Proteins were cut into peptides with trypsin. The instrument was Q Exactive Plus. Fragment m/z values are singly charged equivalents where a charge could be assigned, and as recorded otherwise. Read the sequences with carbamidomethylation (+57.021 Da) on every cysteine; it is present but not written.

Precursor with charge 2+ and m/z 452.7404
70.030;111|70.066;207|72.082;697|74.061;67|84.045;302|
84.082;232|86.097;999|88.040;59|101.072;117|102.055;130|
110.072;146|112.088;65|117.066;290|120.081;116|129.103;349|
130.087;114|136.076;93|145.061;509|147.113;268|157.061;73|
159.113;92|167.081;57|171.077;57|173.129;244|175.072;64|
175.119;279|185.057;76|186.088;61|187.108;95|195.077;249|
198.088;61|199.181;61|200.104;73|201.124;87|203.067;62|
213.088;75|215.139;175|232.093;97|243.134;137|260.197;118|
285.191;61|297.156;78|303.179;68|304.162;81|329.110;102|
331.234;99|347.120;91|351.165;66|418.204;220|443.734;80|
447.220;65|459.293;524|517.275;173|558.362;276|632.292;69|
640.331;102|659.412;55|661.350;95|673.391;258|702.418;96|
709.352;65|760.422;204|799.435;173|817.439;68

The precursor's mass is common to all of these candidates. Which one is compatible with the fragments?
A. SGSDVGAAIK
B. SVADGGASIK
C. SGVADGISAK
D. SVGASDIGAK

Answer: A (SGSDVGAAIK).

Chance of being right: 99%
Annotated peaks: 72.082 -> immonium V; 84.082 -> immonium K-NH3; 86.097 -> immonium L/I; 88.040 -> immonium D; 117.066 -> a2; 129.103 -> y1-H2O; 130.087 -> y1-NH3; 145.061 -> b2; 147.113 -> y1; 175.072 -> internal SD-CO; 185.057 -> internal SD-H2O; 200.104 -> internal GAA; 203.067 -> internal SD; 232.093 -> b3; 260.197 -> y2; 329.110 -> b4-H2O; 331.234 -> y3; 347.120 -> b4; 443.734 -> precursor-H2O 2+; 459.293 -> y5; 558.362 -> y6; 673.391 -> y7; 760.422 -> y8; 799.435 -> y9-H2O; 817.439 -> y9